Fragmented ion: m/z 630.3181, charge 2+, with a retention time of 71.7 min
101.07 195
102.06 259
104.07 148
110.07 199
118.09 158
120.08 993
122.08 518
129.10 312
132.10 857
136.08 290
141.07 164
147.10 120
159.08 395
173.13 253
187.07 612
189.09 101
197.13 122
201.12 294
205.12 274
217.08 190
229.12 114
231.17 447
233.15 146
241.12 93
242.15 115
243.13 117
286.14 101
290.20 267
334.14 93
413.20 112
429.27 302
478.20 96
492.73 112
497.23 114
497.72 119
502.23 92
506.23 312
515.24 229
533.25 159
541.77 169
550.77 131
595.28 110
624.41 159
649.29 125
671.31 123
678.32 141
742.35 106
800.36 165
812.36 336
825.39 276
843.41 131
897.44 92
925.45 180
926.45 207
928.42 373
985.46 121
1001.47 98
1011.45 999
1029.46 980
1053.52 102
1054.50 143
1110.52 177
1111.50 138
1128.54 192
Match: GEFSLHEQTVL
Match confidence: 99%
Mods: none; Chemical formula: C56H86N14O19; Theoretical neutral mass: 1258.6194 Da; Share of listed intensity explained: 55%; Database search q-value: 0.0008; Order not fixed by the main ion series: G1-E2, S4-H6
Ion assignments: 132.10 -> y1 | 231.17 -> y2 | 187.07 -> b2 | 334.14 -> b3 | 671.31 -> b6 | 800.36 -> b7 | 928.42 -> b8 | 1029.46 -> b9 | 515.24 -> b9++ | 1128.54 -> b10 | 1011.45 -> b9-H2O | 506.23 -> b9-H2O++ | 1110.52 -> b10-H2O | 1111.50 -> b10-NH3 | 159.08 -> a2 | 1001.47 -> a9 | 173.13 -> internal SL-CO | 201.12 -> internal SL | 101.07 -> Imm-Q | 102.06 -> Imm-E | 110.07 -> Imm-H | 120.08 -> Imm-F

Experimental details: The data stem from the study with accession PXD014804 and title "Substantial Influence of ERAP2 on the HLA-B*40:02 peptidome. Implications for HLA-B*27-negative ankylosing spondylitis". The origin of the sample is Homo sapiens. Recorded for this sample: strain: HMy2.C1R transfected with HLA-B*40:02; material: B lymphoblastoid cells; extract: HLA class I-bound peptides (W6/32 immunoaffinity, acid elution). Keep in mind that nobody digested this sample with a protease before measuring it. The peptide ions were fragmented by HCD; the mass spectrometer was Q Exactive.